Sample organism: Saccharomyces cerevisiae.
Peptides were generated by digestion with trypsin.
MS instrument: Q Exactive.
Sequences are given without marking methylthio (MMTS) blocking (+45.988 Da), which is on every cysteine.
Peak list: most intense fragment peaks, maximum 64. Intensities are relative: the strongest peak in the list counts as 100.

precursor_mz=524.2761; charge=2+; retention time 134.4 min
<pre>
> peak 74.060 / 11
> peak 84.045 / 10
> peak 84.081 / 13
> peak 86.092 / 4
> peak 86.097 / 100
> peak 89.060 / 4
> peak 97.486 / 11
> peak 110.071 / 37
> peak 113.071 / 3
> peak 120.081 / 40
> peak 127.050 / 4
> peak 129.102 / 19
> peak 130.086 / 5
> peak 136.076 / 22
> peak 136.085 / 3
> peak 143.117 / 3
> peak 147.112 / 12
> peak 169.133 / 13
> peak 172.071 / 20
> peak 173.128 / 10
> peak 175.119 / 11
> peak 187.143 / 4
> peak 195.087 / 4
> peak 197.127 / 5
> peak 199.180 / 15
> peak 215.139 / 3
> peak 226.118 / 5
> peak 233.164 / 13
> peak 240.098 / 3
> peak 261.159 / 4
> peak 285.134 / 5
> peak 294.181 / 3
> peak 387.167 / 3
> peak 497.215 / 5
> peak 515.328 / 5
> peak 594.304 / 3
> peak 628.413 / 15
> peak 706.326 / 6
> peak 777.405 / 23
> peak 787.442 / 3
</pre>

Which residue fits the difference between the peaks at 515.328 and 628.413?
Here the gap is 113.085, a match for leucine or isoleucine (L/I) with its residue mass of 113.084.

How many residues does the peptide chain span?
The peptide has 9 residues.

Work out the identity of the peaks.
86.097 = imm(L/I) | 172.071 = b2 | 175.119 = y1 | 515.328 = y4 | 628.413 = y5 | 777.405 = y6

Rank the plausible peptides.
GNVCLNILR
ID confidence: 0.99

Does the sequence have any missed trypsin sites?
Missed sites: 0.

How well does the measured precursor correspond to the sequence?
The m/z calculates to 524.2755, so the error is +1.1 ppm.

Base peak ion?
Assignment for m/z 86.097: imm(L/I), i.e. the immonium ion of leucine or isoleucine.

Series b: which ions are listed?
b2.